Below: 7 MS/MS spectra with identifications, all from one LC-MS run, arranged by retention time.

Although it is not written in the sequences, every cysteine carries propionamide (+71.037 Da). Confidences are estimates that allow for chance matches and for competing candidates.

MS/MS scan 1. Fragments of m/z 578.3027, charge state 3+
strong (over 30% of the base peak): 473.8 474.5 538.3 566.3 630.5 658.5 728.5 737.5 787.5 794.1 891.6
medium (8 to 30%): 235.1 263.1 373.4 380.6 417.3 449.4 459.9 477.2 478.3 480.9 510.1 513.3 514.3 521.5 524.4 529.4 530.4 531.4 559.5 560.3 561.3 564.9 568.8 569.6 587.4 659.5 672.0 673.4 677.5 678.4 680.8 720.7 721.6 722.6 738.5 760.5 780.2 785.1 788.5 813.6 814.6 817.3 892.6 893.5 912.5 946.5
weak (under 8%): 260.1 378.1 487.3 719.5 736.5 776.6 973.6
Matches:
  VHVCYSGEEALTLIK - 0.99
Error: -0.2 ppm
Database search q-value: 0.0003
Residues whose order the peaks leave open: V1-C4, G7-E8
Explained peaks: 260.1: y_2, 373.4: y_3, 473.8: b_8++, 474.5: y_4, 487.3: y_9++, 510.1: b_4, 538.3: b_9++, 564.9: b_10-H2O++, 587.4: y_5, 630.5: b_11++, 658.5: y_6, 659.5: y_6 isotope, 672.0: b_12-H2O++, 673.4: b_5, 680.8: b_12++, 728.5: b_13-H2O++, 737.5: b_13++, 760.5: b_6, 785.1: b_14-H2O++, 787.5: y_7, 788.5: y_7 isotope, 794.1: b_14++, 817.3: b_7 or y_14++, 946.5: b_8, 973.6: y_9

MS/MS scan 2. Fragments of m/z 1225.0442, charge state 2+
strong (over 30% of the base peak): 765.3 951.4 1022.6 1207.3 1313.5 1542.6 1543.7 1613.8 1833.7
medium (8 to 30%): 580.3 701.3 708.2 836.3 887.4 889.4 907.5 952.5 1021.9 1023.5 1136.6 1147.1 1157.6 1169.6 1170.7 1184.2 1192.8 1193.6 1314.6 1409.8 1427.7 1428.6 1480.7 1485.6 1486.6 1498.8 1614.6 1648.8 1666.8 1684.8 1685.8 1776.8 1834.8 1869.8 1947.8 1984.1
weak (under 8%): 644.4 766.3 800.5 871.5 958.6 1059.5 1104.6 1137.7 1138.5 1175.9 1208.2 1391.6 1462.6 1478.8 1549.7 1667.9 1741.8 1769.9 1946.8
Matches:
  GVASSTLGYAGGDGSFAWGGANSM[+15.9949]GR - 0.99
Error: -1.1 ppm
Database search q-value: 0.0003
Residues whose order the peaks leave open: G1-V2, A3-T6, G12-D13, G20-A21, S23-R26
Explained peaks: 580.3: y_5, 708.2: y_7, 765.3: y_8, 766.3: y_8 isotope, 836.3: b_9, 907.5: b_10, 951.4: y_9, 952.5: y_9 isotope, 1022.6: y_10, 1023.5: y_10 isotope, 1136.6: b_13, 1137.7: b_13 isotope, 1147.1: y_24++, 1169.6: y_11, 1170.7: y_11 isotope, 1193.6: b_14, 1313.5: y_13, 1314.6: y_13 isotope, 1409.8: b_16-H2O, 1427.7: b_16, 1480.7: b_17-H2O, 1485.6: y_15, 1486.6: y_15 isotope, 1498.8: b_17, 1542.6: y_16, 1543.7: y_16 isotope, 1613.8: y_17, 1614.6: y_17 isotope, 1666.8: b_18-H2O, 1667.9: b_18-H2O isotope, 1684.8: b_18, 1685.8: b_18 isotope, 1741.8: b_19, 1776.8: y_18, 1833.7: y_19, 1834.8: y_19 isotope, 1869.8: b_21, 1946.8: y_20, 1984.1: b_22

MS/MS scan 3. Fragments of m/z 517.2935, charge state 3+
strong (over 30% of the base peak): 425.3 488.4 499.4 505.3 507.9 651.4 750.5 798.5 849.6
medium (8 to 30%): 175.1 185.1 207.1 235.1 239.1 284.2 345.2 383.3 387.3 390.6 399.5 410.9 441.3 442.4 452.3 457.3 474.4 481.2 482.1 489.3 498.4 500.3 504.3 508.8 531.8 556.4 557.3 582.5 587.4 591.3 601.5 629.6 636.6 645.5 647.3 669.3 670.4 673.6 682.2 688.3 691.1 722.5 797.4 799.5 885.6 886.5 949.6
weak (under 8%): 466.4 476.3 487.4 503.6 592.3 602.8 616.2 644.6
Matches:
  IFTDGLSSQITIVR - 0.90
Error: +4.8 ppm
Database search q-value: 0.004
Residues whose order the peaks leave open: I1-F2, T3-L6, S7-Q9, I12-V13
Explained peaks: 175.1: y_1, 387.3: y_3, 452.3: y_8++, 466.4: b_9-H2O++, 488.4: y_4, 489.3: y_4 isotope, 531.8: b_10++, 582.5: b_11++, 601.5: y_5, 645.5: y_12++, 647.3: b_6, 688.3: b_13++, 949.6: b_9

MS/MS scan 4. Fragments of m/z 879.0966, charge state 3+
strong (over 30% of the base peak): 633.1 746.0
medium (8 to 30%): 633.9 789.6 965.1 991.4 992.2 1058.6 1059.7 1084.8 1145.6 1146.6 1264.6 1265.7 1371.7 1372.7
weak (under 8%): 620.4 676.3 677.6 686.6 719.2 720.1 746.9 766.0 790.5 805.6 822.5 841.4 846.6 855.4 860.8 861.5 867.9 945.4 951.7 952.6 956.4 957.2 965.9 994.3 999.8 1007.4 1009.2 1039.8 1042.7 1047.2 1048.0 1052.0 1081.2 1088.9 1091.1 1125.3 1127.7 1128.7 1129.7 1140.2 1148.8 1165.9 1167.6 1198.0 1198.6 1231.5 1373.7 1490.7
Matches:
  FLQQHQYLSPEPPNDFAYWVR - 0.99
Error: +0.9 ppm
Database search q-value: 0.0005
Residues whose order the peaks leave open: F1-H5, Q6-Y7, P10-E11, P13-N14, F16-R21
Explained peaks: 633.1: y_10++, 686.6: b_11++, 746.0: y_12++, 789.6: y_13++, 841.4: y_6, 945.4: b_7, 956.4: y_7, 991.4: y_16++, 1058.6: b_8, 1059.7: b_8 isotope, 1127.7: b_9-H2O, 1145.6: b_9, 1146.6: b_9 isotope, 1167.6: y_9, 1264.6: y_10, 1265.7: y_10 isotope, 1371.7: b_11, 1372.7: b_11 isotope, 1490.7: y_12

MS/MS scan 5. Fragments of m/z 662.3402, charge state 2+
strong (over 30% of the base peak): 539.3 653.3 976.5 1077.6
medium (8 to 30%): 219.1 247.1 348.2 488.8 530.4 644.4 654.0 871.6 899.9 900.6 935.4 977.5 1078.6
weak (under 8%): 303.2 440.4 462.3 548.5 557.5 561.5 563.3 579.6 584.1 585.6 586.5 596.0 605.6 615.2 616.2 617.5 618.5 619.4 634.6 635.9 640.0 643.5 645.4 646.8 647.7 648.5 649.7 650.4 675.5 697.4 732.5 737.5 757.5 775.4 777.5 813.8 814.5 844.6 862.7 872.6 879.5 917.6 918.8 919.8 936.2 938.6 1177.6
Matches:
  FVTPFGNVWEK - 0.99
Error: -0.1 ppm
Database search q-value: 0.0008
Residues whose order the peaks leave open: F1-V2, W9-E10
Explained peaks: 219.1: a_2, 247.1: b_2, 348.2: b_3, 440.4: y_7++, 462.3: y_3, 488.8: y_8++, 530.4: y_9-H2O++, 539.3: y_9++, 561.5: y_4, 653.3: prec-H2O++, 675.5: y_5, 732.5: y_6, 879.5: y_7, 976.5: y_8, 977.5: y_8 isotope, 1077.6: y_9, 1078.6: y_9 isotope, 1177.6: b_10

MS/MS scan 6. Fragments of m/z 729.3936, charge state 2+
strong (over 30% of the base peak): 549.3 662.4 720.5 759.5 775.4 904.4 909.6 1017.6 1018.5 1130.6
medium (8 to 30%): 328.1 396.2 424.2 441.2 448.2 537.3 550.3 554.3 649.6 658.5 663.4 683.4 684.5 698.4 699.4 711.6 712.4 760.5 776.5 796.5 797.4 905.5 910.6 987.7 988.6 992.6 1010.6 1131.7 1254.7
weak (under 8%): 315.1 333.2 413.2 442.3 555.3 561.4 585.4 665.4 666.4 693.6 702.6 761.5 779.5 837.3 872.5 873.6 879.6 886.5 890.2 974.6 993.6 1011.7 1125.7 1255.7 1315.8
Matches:
  AAGQILELLTDEGK - 0.99
Error: -3.2 ppm
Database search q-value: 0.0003
Residues whose order the peaks leave open: G3-Q4, G13-K14
Explained peaks: 315.1: y_3-H2O, 328.1: b_4, 333.2: y_3, 413.2: a_5, 424.2: b_5-NH3, 441.2: b_5, 442.3: b_5 isotope, 448.2: y_4, 537.3: b_6-NH3, 549.3: y_5, 550.3: y_5 isotope, 554.3: b_6, 555.3: b_6 isotope, 649.6: y_12-H2O++, 658.5: y_12++, 662.4: y_6, 663.4: y_6 isotope, 665.4: b_7-H2O, 666.4: b_7-NH3, 683.4: b_7, 684.5: b_7 isotope, 720.5: prec-H2O++, 775.4: y_7, 776.5: y_7 isotope, 779.5: b_8-NH3, 796.5: b_8, 797.4: b_8 isotope, 886.5: y_8-H2O, 904.4: y_8, 905.5: y_8 isotope, 909.6: b_9, 910.6: b_9 isotope, 992.6: b_10-H2O, 1010.6: b_10, 1011.7: b_10 isotope, 1017.6: y_9, 1018.5: y_9 isotope, 1125.7: b_11, 1130.6: y_10, 1131.7: y_10 isotope, 1254.7: b_12, 1255.7: b_12 isotope, 1315.8: y_12

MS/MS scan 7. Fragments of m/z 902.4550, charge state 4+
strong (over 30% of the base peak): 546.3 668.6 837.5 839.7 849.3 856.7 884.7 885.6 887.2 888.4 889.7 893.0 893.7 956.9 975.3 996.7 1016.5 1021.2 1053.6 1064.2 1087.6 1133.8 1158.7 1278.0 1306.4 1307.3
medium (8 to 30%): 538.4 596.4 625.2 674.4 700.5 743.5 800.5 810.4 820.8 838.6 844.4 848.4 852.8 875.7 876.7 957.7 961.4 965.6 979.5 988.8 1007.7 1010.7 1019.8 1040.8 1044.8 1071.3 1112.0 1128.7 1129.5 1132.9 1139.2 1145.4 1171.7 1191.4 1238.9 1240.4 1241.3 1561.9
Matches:
  QGAAALITGNVGPNAMQTLSAANIDVYQYQGAGSVR - 0.90
Error: +0.3 ppm
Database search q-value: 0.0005
Residues whose order the peaks leave open: Q1-V11, P13-M16, Q17-T18, L19-S20, N23-V26, G31-R36
Explained peaks: 546.3: y_6, 674.4: y_7, 837.5: y_8, 838.6: y_8 isotope, 839.7: b_18-H2O++, 848.4: b_18++, 856.7: y_16++, 956.9: y_18++, 965.6: y_9, 975.3: b_21-H2O++, 979.5: b_11-NH3, 996.7: b_11, 1010.7: b_22-H2O++, 1019.8: b_22++, 1053.6: b_12, 1071.3: y_20++, 1128.7: y_10, 1240.4: b_26++, 1278.0: y_24++, 1306.4: y_25++

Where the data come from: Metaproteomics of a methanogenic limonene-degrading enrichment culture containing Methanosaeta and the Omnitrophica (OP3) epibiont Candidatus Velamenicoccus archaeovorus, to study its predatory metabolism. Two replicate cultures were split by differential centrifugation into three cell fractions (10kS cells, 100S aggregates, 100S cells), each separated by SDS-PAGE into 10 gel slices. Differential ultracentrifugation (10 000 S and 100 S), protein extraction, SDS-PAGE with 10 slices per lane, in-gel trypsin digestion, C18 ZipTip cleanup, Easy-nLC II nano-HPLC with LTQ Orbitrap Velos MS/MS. Experimental condition: run type: fraction series; organism: Methanosaeta and Candidatus Velamenicoccus archaeovorus (enrichment culture); material: cells; medium: methanogenic medium with limonene as carbon source; extract: 10 000 S pellet (10kS cells); fraction: gel slice 10. Digestion protease: trypsin. MS/MS on LTQ Orbitrap Velos, fragmentation by CID. MS2 resolution: low (0.5 m/z tolerance).